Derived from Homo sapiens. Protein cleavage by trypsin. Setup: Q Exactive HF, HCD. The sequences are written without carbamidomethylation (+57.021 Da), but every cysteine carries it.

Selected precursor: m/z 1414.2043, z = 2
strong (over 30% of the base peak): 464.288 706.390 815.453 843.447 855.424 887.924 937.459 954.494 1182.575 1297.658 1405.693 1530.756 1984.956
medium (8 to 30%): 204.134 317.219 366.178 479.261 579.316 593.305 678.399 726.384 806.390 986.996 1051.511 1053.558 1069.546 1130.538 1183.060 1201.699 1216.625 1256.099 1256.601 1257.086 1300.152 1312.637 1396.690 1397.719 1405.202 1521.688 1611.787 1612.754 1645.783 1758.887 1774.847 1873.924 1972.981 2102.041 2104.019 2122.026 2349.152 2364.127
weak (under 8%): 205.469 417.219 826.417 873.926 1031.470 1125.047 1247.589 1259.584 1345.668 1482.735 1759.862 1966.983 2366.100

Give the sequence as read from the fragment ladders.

Converting the precursor at m/z 1414.2043 (2+) to neutral mass gives 2826.394 Da.

y series from the C-terminal end, starting value H2O + H+ (19.018):
y2 204.134: +185.116 = possibly G + K
y3 317.219: +113.085 = L/I
y4 464.288: +147.069 = F
y5 579.316: +115.028 = D
y6 726.384: +147.068 = F
y7 855.424: +129.040 = E
y8 954.494: +99.070 = V
y9 1053.558: +99.064 = V
y10 1216.625: +163.067 = Y
y11 1345.668: +129.043 = E
y13 1530.756: +185.088 = possibly A + N, or G + Q
y14 1645.783: +115.027 = D
y15 1758.887: +113.104 = L/I
y ion 2122.026: +363.139 = a gap (residues unknown)
y ion 2349.152: +227.126 = possibly A + R, or L/I + N, or Q + V
Step from the final y ion to the whole peptide (MH+): 478.25 = a gap (residues unknown)

b fragments, read from the N-terminus, starting with one proton (1.007):
b ion 366.178: +365.171 = a gap (residues unknown)
b ion 479.261: +113.083 = L/I
b ion 593.305: +114.044 = N
b ion 706.390: +113.085 = L/I
b ion 843.447: +137.057 = H
b ion 1069.546: +226.099 = possibly E + P
b ion 1297.658: +228.112 = possibly D + L/I, or E + V, or M + P
b ion 1482.735: +185.077 = possibly A + N, or G + Q
b ion 1611.787: +129.052 = E
b ion 1774.847: +163.060 = Y
b ion 1873.924: +99.077 = V
b ion 1972.981: +99.057 = V
b ion 2102.041: +129.060 = E
b ion 2364.127: +262.086 = possibly D + F, or M + M

What the steps support is [365.171 Da]LNLH[226.099 Da]LD[185.077 Da]EYVVEFDFL[185.116 Da]; they leave the rest open. L = Leu or Ile.

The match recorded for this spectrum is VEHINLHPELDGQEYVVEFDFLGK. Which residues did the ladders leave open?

- VEH: calculated 365.170, observed 365.171
- PE: calculated 226.095, observed 226.099
- GQ: calculated 185.080, observed 185.077
- GK: calculated 185.116, observed 185.116
Its calculated mass is 2826.386 Da, and the precursor gives 2826.394.

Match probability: 0.99
Annotated peaks:
204.134	y2
317.219	y3
366.178	b3
464.288	y4
479.261	b4
579.316	y5
593.305	b5
678.399	a6
706.390	b6
726.384	y6
806.390	b14(2+)
815.453	a7
826.417	b7-NH3
843.447	b7
855.424	y7
887.924	b15(2+)
937.459	b16(2+)
954.494	y8
986.996	b17(2+)
1051.511	b18(2+)
1053.558	y9
1069.546	b9
1125.047	b19(2+)
1182.575	b20(2+)
1216.625	y10
1247.589	b21-NH3(2+)
1256.099	b21(2+)
1256.601	b21(2+) isotope
1297.658	b11
1300.152	y22(2+)
1312.637	b22(2+)
1345.668	y11
1405.202	precursor-H2O(2+)
1405.693	precursor-NH3(2+)
1482.735	b13
1530.756	y13
1611.787	b14
1645.783	y14
1758.887	y15
1774.847	b15
1873.924	b16
1972.981	b17
1984.956	y17
2102.041	b18
2104.019	y18-H2O
2122.026	y18
2349.152	y20
2364.127	b20